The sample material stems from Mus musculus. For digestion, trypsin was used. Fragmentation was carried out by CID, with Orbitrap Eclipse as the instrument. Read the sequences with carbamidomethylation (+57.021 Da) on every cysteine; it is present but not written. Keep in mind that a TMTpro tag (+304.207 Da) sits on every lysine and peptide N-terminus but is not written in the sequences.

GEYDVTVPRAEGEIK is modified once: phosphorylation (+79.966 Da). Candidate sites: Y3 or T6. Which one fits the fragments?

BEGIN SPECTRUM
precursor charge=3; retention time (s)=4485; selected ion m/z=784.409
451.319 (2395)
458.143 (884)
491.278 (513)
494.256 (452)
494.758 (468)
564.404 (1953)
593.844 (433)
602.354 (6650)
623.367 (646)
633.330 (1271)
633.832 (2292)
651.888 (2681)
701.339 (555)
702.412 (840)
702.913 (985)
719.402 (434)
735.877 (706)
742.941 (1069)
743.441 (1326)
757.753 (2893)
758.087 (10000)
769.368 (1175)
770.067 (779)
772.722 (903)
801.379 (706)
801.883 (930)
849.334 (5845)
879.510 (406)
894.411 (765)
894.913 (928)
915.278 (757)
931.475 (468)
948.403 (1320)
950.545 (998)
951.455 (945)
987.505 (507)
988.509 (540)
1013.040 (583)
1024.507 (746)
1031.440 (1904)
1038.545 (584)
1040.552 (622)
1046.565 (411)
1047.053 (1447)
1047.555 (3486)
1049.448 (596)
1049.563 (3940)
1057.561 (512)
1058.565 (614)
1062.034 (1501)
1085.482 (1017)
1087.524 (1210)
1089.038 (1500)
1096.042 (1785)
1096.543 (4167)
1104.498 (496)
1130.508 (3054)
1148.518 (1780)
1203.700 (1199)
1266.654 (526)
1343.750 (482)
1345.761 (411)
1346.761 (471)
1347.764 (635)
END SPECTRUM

y10 2+ at 702.412, b4 at 849.334 and b5 at 948.403: consistent with Y3, not with T6. The site is Y3, and the peptide is written GEY(ph)DVTVPRAEGEIK.

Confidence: 99%
Explained peaks: {"y1": 451.319, "b2": 491.278, "y2": 564.404, "y8-NH3 2+": 593.844, "y8 2+": 602.354, "y9 2+": 651.888, "b9 2+": 701.339, "y10 2+": 702.412, "y10 2+ M+1": 702.913, "y11-H2O 2+": 742.941, "y11-H2O 2+ M+1": 743.441, "b11 2+": 801.379, "b11 2+ M+1": 801.883, "b4": 849.334, "y5": 879.510, "b13 2+": 894.411, "b13 2+ M+1": 894.913, "b5": 948.403, "y6": 950.545, "b6-H2O": 1031.440, "b6": 1049.448, "b7-H2O": 1130.508, "b7": 1148.518, "y8": 1203.700}